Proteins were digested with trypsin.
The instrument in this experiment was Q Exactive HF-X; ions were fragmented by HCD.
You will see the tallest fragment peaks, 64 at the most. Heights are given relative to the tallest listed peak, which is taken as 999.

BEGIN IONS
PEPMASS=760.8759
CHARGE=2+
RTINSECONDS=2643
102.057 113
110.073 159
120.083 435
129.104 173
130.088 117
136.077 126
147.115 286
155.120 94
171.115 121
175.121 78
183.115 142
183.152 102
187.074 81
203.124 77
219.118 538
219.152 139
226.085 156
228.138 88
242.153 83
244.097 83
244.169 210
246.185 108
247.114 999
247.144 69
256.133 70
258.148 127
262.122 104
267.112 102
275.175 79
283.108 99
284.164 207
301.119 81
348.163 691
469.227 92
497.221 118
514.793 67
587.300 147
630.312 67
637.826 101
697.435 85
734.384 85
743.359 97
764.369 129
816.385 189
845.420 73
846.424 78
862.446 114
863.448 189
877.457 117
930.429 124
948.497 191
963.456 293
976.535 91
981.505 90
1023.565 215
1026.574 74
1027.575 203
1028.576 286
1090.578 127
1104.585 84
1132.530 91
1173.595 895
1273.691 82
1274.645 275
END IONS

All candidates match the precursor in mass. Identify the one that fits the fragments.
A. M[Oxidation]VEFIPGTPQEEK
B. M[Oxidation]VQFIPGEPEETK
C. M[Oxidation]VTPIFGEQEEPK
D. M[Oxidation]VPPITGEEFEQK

Option C: M[Oxidation]VTPIFGEQEEPK. b and y ion matches: 5 for A, 4 for B, 11 for C and 5 for D.

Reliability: 99%
Assigned peaks: y1 +K at 147.115; y2 +P at 244.169; y5 +QEE at 630.312; y7 +GE at 816.385; y8 +F at 963.456; y10 +PI at 1173.595; y10++ at 587.300; y11 +T at 1274.645; y11++ at 637.826; b2 +M[Oxidation]V at 247.114; b3 +T at 348.163; y1-H2O at 129.104; y1-NH3 at 130.088; b2-CH4SO at 183.115; b3-CH4SO at 284.164; a2 at 219.118; int. GE at 187.074; imm. E at 102.057; imm. F at 120.083